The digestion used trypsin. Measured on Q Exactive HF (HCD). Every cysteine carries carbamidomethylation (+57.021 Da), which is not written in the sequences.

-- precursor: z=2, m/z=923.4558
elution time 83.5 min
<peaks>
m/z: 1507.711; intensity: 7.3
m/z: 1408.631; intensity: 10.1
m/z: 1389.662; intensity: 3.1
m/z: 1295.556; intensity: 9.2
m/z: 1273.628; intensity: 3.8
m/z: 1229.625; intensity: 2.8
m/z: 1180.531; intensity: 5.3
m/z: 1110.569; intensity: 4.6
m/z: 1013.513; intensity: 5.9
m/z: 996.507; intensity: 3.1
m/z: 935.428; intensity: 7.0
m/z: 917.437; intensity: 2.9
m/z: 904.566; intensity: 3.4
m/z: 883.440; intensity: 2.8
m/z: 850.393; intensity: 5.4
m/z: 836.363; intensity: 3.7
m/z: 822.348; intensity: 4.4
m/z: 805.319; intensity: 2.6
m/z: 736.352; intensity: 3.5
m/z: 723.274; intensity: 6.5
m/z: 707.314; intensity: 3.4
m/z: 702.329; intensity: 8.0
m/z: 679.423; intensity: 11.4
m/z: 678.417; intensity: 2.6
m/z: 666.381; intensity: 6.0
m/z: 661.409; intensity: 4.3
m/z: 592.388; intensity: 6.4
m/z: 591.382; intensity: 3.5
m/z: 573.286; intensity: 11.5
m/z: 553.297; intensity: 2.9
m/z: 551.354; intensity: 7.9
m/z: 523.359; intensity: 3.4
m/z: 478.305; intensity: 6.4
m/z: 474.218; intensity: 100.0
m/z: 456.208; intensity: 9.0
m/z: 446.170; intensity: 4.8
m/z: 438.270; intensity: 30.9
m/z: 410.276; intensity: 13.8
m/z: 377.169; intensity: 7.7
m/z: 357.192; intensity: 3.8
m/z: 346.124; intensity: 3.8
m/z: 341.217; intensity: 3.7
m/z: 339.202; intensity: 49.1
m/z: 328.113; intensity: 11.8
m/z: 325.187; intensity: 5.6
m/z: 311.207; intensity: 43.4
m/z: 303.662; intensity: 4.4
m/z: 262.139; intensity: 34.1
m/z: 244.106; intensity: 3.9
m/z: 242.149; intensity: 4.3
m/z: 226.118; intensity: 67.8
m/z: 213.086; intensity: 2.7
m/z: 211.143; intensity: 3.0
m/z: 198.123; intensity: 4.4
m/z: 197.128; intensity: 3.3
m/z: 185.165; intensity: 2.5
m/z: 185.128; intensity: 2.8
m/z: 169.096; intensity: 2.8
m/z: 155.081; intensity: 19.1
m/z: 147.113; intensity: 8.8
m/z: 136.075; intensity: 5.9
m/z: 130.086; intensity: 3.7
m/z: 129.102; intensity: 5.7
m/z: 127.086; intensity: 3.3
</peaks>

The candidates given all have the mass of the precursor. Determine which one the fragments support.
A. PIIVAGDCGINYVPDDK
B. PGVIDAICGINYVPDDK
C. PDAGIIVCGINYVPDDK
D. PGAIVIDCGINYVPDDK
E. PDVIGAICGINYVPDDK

D = PGAIVIDCGINYVPDDK.

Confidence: secure
Labelled peaks: 127.086 (a2), 129.102 (y1-18), 130.086 (y1-17), 136.075 (immonium Y), 147.113 (y1), 155.081 (b2), 185.128 (AI internal), 197.128 (VP internal), 198.123 (a3), 213.086 (PD internal), 226.118 (b3), 242.149 (GAI internal), 262.139 (y2), 311.207 (a4), 328.113 (PDD internal), 339.202 (b4), 341.217 (GAIV internal), 377.169 (y3), 410.276 (a5), 438.270 (b5), 446.170 (IDCG internal), 456.208 (y4-18), 474.218 (y4), 523.359 (a6), 551.354 (b6), 573.286 (y5), 666.381 (b7), 736.352 (y6), 850.393 (y7), 883.440 (b9), 1110.569 (b11), 1180.531 (y10), 1273.628 (b12), 1295.556 (y11), 1408.631 (y12), 1507.711 (y13)